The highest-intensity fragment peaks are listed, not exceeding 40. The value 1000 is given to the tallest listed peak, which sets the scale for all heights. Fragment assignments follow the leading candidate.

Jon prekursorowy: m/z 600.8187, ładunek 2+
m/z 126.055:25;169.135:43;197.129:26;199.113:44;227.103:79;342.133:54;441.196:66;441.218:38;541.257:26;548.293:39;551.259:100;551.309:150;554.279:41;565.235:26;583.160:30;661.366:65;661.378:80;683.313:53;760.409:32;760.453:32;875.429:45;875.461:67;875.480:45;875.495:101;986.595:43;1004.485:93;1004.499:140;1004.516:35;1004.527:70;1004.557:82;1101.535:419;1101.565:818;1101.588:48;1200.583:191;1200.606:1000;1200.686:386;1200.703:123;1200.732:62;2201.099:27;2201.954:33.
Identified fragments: 548.293: y4, 661.366: y5 +I, 760.453: y6 +V, 875.461: y7 +D, 1004.516: y8 +E, 1101.565: y9 +P, 197.129: b2 +VP, 441.196: b4 +ED, 169.135: a2, 342.133: int PED
Potential peptides:
1) VPEDVIEIMR [almost certain]
PTMs: none; Calculated monoisotopic mass: 1199.6220 Da; Cleavages seen: 6 of 9; From protein: Vicilin-like seed storage protein At2g18540 isoform X1 (LOC107896407, A0A1U8IG12); Location: 192-201; Observed mass: 1199.623 Da; Order taken from the database: E7-R10

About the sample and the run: Derived from Gossypium hirsutum. Recorded for this sample: material: cottonseed meal protein isolate; treatment: gossypol removal (phosphoric acid in ethanol). Peptides were produced with trypsin as the protease. MS/MS acquired on TripleTOF 6600.